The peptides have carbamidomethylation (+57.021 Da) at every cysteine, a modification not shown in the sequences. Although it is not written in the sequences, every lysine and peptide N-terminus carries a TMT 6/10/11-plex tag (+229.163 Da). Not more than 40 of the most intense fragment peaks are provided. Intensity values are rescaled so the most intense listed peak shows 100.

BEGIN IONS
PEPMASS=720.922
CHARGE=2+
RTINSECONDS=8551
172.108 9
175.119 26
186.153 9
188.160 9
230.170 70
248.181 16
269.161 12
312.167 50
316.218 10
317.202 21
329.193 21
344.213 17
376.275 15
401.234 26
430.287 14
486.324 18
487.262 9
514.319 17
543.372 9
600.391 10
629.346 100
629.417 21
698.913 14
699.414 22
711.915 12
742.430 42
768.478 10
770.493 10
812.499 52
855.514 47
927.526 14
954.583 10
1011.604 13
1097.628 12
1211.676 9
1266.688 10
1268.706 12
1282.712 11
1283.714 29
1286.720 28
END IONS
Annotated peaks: y1 at 175.119; y3 at 329.193; y5 at 487.262; y7 at 699.414; y8 at 812.499; y9 at 927.526; y11 at 1097.628; b1 at 344.213; b2 at 401.234; b3 at 514.319; b4 at 629.346; b5 at 742.430; b6 at 855.514; b7 at 954.583; b8 at 1011.604; y3-17 at 312.167; a1 at 316.218; a3 at 486.324; precursor-18^2+ at 711.915; cleaved tag at 230.170
Peptide: NGIDILVGTPGR (0.99)
PTMs: only the fixed ones
Calculated mass: 1439.8299 Da
Matched intensity: 68%
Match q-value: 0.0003
Measured neutral mass: 1439.829 Da
Order not fixed by the main ion series: P10-G11

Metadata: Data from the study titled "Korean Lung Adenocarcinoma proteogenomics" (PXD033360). This one is from Homo sapiens. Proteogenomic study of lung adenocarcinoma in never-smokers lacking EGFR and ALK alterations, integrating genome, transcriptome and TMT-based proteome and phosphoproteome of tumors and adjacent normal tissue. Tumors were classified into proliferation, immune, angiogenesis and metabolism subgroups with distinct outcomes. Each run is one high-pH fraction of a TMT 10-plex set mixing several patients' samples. Experimental condition: material: lung tissue; clinical group: never-smoker lung adenocarcinoma without EGFR or ALK alteration; extract: tryptic peptides, high-pH reversed-phase fraction, global proteome; fraction: 6. Enzyme used for proteolysis: trypsin. The measurements used Q Exactive as the mass spectrometer and HCD for fragmentation.